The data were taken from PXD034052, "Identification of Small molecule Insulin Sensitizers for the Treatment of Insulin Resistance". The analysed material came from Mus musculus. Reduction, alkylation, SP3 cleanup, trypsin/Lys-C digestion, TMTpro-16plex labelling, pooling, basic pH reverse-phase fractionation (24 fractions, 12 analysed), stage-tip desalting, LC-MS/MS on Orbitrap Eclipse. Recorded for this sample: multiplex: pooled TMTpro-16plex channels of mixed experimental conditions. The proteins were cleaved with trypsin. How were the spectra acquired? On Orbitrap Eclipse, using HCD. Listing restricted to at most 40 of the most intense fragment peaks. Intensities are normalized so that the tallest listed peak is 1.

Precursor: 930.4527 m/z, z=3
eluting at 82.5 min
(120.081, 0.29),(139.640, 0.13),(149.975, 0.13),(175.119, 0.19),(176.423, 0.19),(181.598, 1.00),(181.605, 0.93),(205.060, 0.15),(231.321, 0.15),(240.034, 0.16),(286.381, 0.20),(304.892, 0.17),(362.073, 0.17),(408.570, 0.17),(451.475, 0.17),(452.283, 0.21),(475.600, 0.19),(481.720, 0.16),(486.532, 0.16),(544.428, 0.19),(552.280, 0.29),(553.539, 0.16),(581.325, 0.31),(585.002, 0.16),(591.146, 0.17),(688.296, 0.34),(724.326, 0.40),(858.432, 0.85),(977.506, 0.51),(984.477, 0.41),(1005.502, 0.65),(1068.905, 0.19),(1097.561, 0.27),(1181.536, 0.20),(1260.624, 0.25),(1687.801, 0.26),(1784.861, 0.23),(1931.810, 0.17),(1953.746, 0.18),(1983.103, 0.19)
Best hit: [+304.2071]-FEYGGFPPESNYLFLGDYVDR
Confidence: 99%
Other possibilities: none
Molecular formula: C126[13C]7H182N26[15N]2O38
Precursor error: +0.6 ppm
Share of listed intensity explained: 48%
Cleavages seen: 11 of 20
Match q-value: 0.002
Neutral mass: 2788.336 Da
Order not fixed by the main ion series: Y3-G5, P8-N11, F14-L15, G16-D17, Y18-D20
Identified fragments: 858.432: b5, 1005.502: b6, 977.506: a6, 984.477: y8, 724.326: y6, 688.296: internal PPESNY, 581.325: b2, 120.081: imm F, 552.280: y4, 1097.561: y9, 1687.801: y14, 1260.624: y10, 1784.861: y15, 452.283: b1, 175.119: y1